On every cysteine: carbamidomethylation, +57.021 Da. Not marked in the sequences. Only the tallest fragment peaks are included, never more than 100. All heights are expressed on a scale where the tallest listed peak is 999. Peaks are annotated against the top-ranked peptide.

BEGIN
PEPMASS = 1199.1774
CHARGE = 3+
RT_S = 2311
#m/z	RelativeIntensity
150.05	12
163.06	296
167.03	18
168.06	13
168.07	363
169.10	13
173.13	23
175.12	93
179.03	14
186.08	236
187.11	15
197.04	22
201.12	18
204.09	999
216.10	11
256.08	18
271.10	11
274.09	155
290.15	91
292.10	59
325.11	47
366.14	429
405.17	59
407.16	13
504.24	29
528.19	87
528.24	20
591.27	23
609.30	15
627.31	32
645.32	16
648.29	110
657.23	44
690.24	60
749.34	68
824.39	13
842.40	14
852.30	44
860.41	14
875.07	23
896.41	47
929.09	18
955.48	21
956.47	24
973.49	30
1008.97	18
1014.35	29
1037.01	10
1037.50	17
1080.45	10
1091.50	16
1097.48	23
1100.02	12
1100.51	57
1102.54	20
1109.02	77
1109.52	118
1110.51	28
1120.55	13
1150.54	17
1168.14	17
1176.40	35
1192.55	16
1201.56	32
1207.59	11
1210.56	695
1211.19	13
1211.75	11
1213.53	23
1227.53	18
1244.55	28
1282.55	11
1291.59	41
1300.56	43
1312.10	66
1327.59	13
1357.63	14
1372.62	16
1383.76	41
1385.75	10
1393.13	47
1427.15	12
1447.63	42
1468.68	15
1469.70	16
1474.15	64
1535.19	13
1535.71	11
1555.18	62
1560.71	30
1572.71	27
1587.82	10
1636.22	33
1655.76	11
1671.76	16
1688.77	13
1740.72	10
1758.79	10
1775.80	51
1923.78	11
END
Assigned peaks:
175.12: y1
290.15: y2
405.17: y3
504.24: y4
591.27: y5
648.29: y6
749.34: y7
896.41: y8
1097.48: y10
1244.55: y11
1357.63: y12
1572.71: y14
1008.97: y20++
201.12: b2
645.32: b8
860.41: b10
973.49: b11
1120.55: b12
1207.59: b13
1080.45: y10-NH3
1227.53: y11-NH3
528.24: b7-H2O
627.31: b8-H2O
842.40: b10-H2O
955.48: b11-H2O
956.47: b11-NH3
1102.54: b12-H2O
173.13: a2
168.07: oxonium HexNAc-2H2O
186.08: oxonium HexNAc-H2O
204.09: oxonium HexNAc
366.14: oxonium HexHexNAc
528.19: oxonium Hex2HexNAc
875.07: Y2+++
929.09: Y3+++
1109.02: Y0++
1210.56: Y1++
1312.10: Y2++
1393.13: Y3++
1474.15: Y4++
1555.18: Y5++
169.10: int. SV-H2O
187.11: int. SV
216.10: int. SQ
1109.52: Y0++ isotope
Leading candidate: SLGSGGSVSQLFSNFTGSVDDR carrying about 1378 Da of N-glycan of unsettled composition
Probability: 0.90
Neutral mass: 3594.510 Da

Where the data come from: The peptides come from proteins digested with trypsin. The experiment used HCD for fragmentation.